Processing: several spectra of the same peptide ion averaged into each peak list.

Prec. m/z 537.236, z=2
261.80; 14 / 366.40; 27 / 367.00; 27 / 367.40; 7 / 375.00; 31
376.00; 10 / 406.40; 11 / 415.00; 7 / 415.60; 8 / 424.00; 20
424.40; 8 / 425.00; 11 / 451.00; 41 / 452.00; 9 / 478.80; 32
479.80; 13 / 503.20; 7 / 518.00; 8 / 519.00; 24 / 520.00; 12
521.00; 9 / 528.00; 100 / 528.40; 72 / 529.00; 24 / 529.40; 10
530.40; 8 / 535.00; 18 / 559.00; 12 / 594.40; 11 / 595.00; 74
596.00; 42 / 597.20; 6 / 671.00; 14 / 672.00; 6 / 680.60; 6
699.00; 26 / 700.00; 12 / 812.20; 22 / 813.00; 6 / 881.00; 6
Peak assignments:
261.80: y2
366.40: y6++
375.00: y3
376.00: y3 M+1
415.00: y7-H2O++
424.00: y7++
478.80: b4
479.80: b4 M+1
518.00: b5-H2O
519.00: b5-NH3
528.00: precursor-H2O++
595.00: y5
699.00: b6
700.00: b6 M+1
812.20: b7
881.00: b8-H2O
Proposed peptide: Q[Gln->pyro-Glu]DDHGYISR (prob. 95%)
Monoisotopic mass: 1072.4574 Da; Explained intensity: 53%; Bond coverage: 5 of 8; Stretches of unproven order: Q1-D2, G5-Y6, S8-R9

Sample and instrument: The sample under study is from Danio rerio. Which fragmentation method? CID. The fragment scans are low resolution (about ±0.5 m/z).